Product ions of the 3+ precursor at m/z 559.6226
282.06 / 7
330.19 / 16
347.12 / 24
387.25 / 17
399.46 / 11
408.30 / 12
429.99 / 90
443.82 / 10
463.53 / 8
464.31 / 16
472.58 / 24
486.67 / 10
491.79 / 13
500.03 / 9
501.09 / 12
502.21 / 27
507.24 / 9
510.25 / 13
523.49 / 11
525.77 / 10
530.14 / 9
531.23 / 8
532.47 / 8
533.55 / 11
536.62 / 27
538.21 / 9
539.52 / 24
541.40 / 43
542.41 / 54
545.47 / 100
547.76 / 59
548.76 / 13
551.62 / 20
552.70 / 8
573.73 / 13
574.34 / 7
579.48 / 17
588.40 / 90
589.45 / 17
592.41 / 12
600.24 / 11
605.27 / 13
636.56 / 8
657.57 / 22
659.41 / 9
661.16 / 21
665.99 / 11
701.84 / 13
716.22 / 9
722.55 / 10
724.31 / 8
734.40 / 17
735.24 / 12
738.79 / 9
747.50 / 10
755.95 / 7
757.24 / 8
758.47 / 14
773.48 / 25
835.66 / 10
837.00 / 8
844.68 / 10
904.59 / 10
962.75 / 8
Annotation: y3-NH3 or y7²⁺ (330.19), y3 (347.12), y8²⁺ (387.25), y10-H2O²⁺ (463.53), y10²⁺ (472.58), b4-H2O (502.21), b10²⁺ (545.47), b11²⁺ (573.73), y12²⁺ (579.48), y6 (588.40), y6 M+1 (589.45), y7 (659.41), y13²⁺ (661.16), b13²⁺ (665.99), b6 (734.40), y8 (773.48), y9 (844.68), b8 (904.59)
Top hit: ELNYDVVANAGALAEK
P(correct): 99%
Alternatives: none
Modified residues: none; Calculated mass: 1675.8417 Da; Error: +2.5 ppm; Intensity explained: 38%

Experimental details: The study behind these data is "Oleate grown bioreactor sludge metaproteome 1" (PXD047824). The protein sample was treated with trypsin for digestion. The technique used to fragment the peptides was CID. Fragments were measured at unit resolution, so match them within 0.5 m/z.